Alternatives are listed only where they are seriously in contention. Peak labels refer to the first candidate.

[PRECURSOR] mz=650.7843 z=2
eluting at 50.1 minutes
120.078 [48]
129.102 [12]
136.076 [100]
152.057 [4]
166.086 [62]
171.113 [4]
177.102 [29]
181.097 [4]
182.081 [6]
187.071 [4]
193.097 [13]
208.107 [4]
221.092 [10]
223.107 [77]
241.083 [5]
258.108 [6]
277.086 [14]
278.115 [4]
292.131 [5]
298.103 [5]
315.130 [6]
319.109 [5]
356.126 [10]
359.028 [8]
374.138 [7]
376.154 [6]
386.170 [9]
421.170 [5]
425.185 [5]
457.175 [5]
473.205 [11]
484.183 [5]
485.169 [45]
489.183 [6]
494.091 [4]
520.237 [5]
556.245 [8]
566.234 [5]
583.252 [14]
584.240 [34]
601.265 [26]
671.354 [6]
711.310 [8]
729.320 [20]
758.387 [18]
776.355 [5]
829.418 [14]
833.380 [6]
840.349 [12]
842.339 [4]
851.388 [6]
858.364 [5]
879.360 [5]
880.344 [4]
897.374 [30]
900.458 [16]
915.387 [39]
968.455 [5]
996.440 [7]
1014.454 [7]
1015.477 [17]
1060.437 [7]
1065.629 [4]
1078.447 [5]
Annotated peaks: 166.086 = y1 +F | 223.107 = y2 +G | 386.170 = y3 +Y | 601.265 = b5 | 729.320 = b6 +Q | 858.364 = b7 +E | 915.387 = b8 +G | 1078.447 = b9 +Y | 208.107 = b2-H2O | 356.126 = b3-NH3 | 484.183 = b4-H2O | 485.169 = b4-NH3 | 583.252 = b5-H2O | 584.240 = b5-NH3 | 711.310 = b6-H2O | 840.349 = b7-H2O | 851.388 = b8-CH4SO | 897.374 = b8-H2O | 1014.454 = b9-CH4SO | 1060.437 = b9-H2O | 187.071 = internal EG | 193.097 = internal GY-CO | 221.092 = internal GY | 258.108 = internal QE | 277.086 = internal M(+15.99)E | 278.115 = internal GYG | 315.130 = internal QEG | 374.138 = internal PM(+15.99)E | 376.154 = internal M(+15.99)EV | 473.205 = internal PM(+15.99)EV | 136.076 = imm(Y)
Proposed sequence: QPM(+15.99)EVQEGYGF
Reliability: confident, 99%
Mods: oxidation on M3 | Theoretical neutral mass: 1299.5442 Da | Observed mass: 1299.554 Da | Order not shown by the fragments: Q1-V5

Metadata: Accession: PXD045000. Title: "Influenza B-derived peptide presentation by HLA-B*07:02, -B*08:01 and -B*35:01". Sample origin: Homo sapiens. Data were acquired on peptides that had not been treated with a protease. Instrument of acquisition: Q Exactive.